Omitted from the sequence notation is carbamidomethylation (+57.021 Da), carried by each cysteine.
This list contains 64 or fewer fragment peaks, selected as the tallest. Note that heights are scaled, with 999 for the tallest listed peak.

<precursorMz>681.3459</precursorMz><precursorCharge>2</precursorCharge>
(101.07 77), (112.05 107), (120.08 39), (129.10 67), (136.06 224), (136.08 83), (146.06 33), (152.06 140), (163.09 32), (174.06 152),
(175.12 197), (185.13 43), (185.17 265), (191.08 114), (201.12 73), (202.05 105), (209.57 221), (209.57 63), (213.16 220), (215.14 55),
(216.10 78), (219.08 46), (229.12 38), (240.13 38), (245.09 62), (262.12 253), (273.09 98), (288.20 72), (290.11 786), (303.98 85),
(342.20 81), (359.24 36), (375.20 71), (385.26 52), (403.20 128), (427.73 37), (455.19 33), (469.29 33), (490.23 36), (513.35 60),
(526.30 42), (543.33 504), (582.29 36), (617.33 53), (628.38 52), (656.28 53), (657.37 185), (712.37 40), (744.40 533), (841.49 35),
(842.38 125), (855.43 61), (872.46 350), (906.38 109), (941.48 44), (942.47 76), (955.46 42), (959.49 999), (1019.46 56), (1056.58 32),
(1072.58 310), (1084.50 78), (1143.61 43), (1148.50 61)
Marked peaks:
  175.12 y1
  288.20 y2
  359.24 y3
  543.33 y5
  657.37 y6
  744.40 y7
  872.46 y8
  959.49 y9
  1072.58 y10
  1143.61 y11
  290.11 b2
  403.20 b3
  490.23 b4
  526.30 y5-NH3
  855.43 y8-NH3
  427.73 y8-H2O 2+
  941.48 y9-H2O
  942.47 y9-NH3
  191.08 a1
  262.12 a2
  375.20 a3
  185.13 internal AL
  201.12 internal LS
  216.10 internal SQ
  101.07 immonium Q
Likeliest peptide: W[Dioxidation]ALSQSNPSALR
Match probability: 0.90
PTMs: dioxidation on W1
Chemical formula: C58H92N18O20
Calculated mass: 1360.6735 Da
Precursor error: +2.7 ppm
Intensity explained: 62%
Cleavages seen: 10 of 11
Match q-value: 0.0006
Organism: Mus musculus
Precursor neutral mass: 1360.677 Da
Residues whose order the peaks leave open: P8-S9

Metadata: Sample origin: Mus musculus. The protease used was trypsin. Fragmentation: HCD.